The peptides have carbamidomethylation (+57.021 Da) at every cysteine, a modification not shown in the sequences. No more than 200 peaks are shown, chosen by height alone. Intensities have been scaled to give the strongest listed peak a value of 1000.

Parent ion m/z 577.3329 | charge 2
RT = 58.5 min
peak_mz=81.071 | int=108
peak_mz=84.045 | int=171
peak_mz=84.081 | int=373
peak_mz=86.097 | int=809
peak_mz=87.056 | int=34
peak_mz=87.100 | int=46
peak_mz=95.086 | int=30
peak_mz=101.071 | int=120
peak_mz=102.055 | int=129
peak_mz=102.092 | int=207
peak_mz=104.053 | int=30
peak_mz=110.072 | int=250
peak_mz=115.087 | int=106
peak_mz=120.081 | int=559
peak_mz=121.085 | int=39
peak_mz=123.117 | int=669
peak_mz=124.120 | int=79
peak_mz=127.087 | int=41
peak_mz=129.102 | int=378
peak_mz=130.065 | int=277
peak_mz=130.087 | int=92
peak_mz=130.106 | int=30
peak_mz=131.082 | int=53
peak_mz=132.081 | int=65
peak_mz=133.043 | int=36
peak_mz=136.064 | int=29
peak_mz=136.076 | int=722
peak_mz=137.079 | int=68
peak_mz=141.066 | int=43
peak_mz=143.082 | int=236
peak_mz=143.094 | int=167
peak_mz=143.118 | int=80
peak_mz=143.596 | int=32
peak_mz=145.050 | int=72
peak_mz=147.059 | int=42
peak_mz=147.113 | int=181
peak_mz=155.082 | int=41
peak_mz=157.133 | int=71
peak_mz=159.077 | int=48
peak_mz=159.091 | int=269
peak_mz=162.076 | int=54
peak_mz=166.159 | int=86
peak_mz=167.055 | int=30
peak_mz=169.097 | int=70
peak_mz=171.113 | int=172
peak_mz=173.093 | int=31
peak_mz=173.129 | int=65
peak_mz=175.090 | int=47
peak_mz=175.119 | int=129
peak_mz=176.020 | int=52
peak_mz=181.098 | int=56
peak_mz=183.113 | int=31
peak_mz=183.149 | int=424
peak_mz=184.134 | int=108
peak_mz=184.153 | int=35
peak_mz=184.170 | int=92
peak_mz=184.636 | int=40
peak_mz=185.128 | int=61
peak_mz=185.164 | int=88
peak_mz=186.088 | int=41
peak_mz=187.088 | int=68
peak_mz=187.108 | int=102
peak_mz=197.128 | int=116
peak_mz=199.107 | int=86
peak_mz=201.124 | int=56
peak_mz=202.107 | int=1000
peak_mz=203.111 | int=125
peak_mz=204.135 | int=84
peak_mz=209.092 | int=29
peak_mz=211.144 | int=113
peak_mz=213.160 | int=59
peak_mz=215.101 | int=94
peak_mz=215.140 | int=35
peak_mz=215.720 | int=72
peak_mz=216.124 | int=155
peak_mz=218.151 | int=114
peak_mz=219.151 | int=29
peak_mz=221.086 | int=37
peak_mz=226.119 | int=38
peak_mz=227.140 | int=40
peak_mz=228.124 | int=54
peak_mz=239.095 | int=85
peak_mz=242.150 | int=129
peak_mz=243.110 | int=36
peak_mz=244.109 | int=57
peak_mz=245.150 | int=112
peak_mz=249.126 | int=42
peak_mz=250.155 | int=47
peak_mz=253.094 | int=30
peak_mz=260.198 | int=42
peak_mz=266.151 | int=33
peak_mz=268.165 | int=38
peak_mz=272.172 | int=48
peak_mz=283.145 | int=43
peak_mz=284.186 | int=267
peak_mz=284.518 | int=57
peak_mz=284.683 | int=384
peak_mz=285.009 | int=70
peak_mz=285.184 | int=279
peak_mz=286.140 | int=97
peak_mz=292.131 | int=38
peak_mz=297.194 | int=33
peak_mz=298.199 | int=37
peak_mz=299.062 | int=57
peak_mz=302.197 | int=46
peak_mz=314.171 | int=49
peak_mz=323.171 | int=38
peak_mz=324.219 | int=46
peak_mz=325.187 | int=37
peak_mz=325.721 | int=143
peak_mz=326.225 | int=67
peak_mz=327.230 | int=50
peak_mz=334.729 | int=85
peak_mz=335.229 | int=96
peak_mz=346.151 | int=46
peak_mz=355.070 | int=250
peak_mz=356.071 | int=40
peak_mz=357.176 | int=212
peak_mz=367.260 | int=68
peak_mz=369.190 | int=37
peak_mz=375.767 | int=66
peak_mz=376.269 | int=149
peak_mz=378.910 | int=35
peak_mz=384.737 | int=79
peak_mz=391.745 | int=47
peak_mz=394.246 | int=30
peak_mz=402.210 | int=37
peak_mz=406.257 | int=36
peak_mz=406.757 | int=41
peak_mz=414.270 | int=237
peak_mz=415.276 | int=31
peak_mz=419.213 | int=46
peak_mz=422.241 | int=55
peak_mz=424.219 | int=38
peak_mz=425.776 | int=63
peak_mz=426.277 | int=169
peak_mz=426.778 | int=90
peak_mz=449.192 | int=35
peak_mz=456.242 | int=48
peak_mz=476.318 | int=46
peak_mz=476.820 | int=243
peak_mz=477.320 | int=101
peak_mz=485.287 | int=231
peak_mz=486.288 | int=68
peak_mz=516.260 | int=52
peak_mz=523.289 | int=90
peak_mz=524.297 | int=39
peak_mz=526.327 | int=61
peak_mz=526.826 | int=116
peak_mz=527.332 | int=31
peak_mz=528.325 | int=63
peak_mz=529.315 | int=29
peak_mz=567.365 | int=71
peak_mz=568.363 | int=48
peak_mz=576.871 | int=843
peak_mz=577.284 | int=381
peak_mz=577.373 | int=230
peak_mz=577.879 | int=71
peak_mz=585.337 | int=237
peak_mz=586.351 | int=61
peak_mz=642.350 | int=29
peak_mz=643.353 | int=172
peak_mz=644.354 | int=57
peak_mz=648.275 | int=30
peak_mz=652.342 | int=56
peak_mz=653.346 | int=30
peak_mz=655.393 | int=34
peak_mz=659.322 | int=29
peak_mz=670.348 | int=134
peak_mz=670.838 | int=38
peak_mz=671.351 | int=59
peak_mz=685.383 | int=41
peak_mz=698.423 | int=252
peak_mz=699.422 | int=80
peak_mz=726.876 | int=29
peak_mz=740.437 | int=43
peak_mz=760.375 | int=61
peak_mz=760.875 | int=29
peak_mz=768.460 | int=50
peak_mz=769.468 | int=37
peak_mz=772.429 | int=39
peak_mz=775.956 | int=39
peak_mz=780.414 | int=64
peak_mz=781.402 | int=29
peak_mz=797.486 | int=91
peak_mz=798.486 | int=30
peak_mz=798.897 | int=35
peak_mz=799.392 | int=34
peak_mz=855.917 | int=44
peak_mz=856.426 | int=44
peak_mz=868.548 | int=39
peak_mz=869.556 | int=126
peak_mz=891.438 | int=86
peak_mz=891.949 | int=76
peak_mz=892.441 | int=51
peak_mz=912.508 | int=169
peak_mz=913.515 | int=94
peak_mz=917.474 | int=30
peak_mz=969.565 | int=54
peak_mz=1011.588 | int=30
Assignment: AAVDVIGNPLGK
Assignment confidence: confident, 99%
Runners-up: none found
Bonds covered: 8 of 11
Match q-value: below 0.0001
Order not shown by the fragments: G7-N8, P9-L10
Ion assignments:
84.081,imm K-17
86.097,imm L/I
87.056,imm N
87.100,imm L/I 13C
115.087,a2
129.102,y1-18
130.087,y1-17
130.106,y1-18 13C
143.082,b2
147.113,y1
187.108,y2-17
204.135,y2
242.150,b3
357.176,b4
414.270,y4
415.276,y4 13C
456.242,b5
585.337,y6
698.423,y7
699.422,y7 13C
797.486,y8
798.486,y8 13C
912.508,y9
913.515,y9 13C
1011.588,y10
Likely also present: TPPAGVFYQGWSATPIANGSLGHDIHHPRGDAK (6+, m/z 576.62): b2 199.107, y2 218.151, b5 424.219, b6 523.289, y6 643.353, y7 780.414, y8 917.474

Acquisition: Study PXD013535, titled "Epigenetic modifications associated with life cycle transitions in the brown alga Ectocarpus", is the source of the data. The sample was obtained from Ectocarpus siliculosus. Sample details: strain: Ec32; material: histones from isolated nuclei; extract: acid-extracted histones, SDS-PAGE gel band, protease digest. Peptides were produced with trypsin as the protease. Instrument used: Q Exactive HF-X. Fragmentation used: HCD.